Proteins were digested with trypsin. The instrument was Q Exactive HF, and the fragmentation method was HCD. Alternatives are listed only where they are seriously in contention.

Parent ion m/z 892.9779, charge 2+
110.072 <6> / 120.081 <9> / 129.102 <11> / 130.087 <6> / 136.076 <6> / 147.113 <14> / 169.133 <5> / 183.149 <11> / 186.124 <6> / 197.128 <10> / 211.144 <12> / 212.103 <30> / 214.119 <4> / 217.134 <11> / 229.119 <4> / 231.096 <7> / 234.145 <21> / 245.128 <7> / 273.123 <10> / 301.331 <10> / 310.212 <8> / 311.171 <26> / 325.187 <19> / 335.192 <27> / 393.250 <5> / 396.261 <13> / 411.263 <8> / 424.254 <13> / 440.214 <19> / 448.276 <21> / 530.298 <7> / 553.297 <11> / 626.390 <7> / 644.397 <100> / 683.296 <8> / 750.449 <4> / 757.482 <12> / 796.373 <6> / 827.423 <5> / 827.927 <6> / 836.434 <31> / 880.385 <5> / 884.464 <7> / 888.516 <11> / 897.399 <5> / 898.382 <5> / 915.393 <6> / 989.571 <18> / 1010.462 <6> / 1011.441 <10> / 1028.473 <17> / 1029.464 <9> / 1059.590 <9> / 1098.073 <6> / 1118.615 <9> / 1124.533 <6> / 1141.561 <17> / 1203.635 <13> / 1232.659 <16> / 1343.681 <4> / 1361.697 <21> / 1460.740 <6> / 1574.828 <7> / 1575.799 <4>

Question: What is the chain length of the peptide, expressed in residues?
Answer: Number of residues: 16.

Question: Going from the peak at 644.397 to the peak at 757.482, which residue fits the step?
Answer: With a residue mass of 113.084, leucine or isoleucine (L/I) matches the gap of 113.085.

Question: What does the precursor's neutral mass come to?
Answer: Neutral mass: 1783.941 Da; formula: (m/z − 1.00728) × 2.

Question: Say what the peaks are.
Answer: 147.113 -> y1+ +K, 234.145 -> y2+ +S, 335.192 -> y3+ +T, 448.276 -> y4+ +L, 644.397 -> y6+ +PV, 757.482 -> y7+ +I, 888.516 -> y8+ +M, 989.571 -> y9+ +T, 1118.615 -> y10+ +E, 1232.659 -> y11+ +N, 1361.697 -> y12+ +E, 836.434 -> y15++ +PNV, 211.144 -> b2+ +IP, 325.187 -> b3+ +N, 424.254 -> b4+ +V, 553.297 -> b5+ +E, 1028.473 -> b9+, 1141.561 -> b10+ +I, 129.102 -> y1-H2O+, 130.087 -> y1-NH3+, 626.390 -> y6-H2O+, 1343.681 -> y12-H2O+, 827.423 -> y15-H2O++, 827.927 -> y15-NH3++, 1010.462 -> b9-H2O+, 1011.441 -> b9-NH3+, 1124.533 -> b10-NH3+, 183.149 -> a2+, 396.261 -> a4+, 884.464 -> parent-NH3++, 169.133 -> int(PV-CO), 186.124 -> int(NV-CO), 197.128 -> int(PV), 212.103 -> int(PN), 214.119 -> int(NV), 229.119 -> int(VE), 231.096 -> int(ET), 310.212 -> int(IPV), 311.171 -> int(PNV), 411.263 -> int(PVLT), 440.214 -> int(PNVE), 683.296 -> int(PNVENE)

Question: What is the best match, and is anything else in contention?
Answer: IPNVENETMIPVLTSK
Probability correct: 99%
Not ruled out: none